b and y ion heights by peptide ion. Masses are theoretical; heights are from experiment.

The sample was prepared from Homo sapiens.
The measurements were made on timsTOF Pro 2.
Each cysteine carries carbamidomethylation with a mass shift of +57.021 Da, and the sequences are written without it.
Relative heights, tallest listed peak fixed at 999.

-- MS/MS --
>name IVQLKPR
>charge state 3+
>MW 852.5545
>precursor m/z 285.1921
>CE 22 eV
      mass  INTENSITY        Ion
   272.172        603         y2
   321.208        396       y5++
   400.267        337         y3
   513.351        999         y4
   641.409        485         y5

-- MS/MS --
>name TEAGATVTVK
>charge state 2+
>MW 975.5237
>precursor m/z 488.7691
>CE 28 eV
      mass  INTENSITY        Ion
   231.098        190         b2
   246.181        155         y2
   302.135        210         b3
   347.229        455         y3
   430.193        135         b5
   446.297        127         y4
   547.345        259         y5
   618.382        242         y6
   675.404        371         y7
   746.441        999         y8
   875.483        199         y9

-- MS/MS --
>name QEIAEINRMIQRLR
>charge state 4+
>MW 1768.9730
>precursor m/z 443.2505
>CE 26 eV
      mass  INTENSITY        Ion
   343.227        919       y5++
   371.193        777         b3
   408.747        777       y6++
   486.798        293       y7++
   543.819        878       y8++
   599.816        888      b10++
   600.361        898       y9++
   664.883        878      y10++
   700.401        999      y11++
   816.487        575         y6